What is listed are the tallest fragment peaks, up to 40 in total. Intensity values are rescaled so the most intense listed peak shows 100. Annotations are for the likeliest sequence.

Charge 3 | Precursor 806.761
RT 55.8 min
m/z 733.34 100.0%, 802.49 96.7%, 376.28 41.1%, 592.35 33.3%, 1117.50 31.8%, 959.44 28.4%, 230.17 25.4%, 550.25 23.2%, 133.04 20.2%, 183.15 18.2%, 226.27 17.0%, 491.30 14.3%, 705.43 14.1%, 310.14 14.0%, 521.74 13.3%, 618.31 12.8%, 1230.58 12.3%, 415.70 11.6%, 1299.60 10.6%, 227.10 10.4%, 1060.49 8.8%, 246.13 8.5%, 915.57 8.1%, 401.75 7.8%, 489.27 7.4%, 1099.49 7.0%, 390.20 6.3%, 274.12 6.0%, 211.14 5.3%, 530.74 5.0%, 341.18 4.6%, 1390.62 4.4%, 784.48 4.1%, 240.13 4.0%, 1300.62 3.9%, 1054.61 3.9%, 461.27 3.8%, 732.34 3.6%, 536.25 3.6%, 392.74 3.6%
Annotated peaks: 133.04 imm C(cam); 183.15 internal-LP-CO; 211.14 internal-LP; 227.10 internal-PE; 230.17 whole tag; 246.13 internal-LC[+57.0215]-CO; 274.12 internal-LC[+57.0215]; 376.28 y1; 390.20 b1; 392.74 y5-H2O++; 401.75 y5++; 461.27 a2; 489.27 b2; 491.30 y2; 592.35 y3; 618.31 b3; 705.43 y4; 733.34 b4; 784.48 y5-H2O; 802.49 y5; 915.57 y6; 959.44 b6; 1099.49 b8-H2O; 1117.50 b8; 1230.58 b9; 1390.62 b10
Possible identities:
  [+229.1629]-C[+57.0215]VEDPETGLC[+57.0215]LLPLTDK[+229.1629] | almost certain
PTMs: a TMT 6/10/11-plex tag on the N-terminus, carbamidomethylation on C1, carbamidomethylation on C10 and a TMT 6/10/11-plex tag on K17
Elemental formula: C99[13C]8H178N22[15N]2O34S2
Bonds covered: 14 of 16
Organism: Homo sapiens
Order taken from the database: P5-E6, T7-G8

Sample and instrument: Species of origin: Homo sapiens. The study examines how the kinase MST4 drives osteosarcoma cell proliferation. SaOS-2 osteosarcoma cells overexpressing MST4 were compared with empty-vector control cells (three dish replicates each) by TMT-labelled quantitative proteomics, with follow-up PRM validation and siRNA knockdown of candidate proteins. Sample conditions: strain: SaOS-2; material: osteosarcoma cells; tmt mix: MST4 overexpression and empty vector control, three replicates each. The digest was prepared with trypsin. Recorded with HCD fragmentation (instrument: Orbitrap Fusion).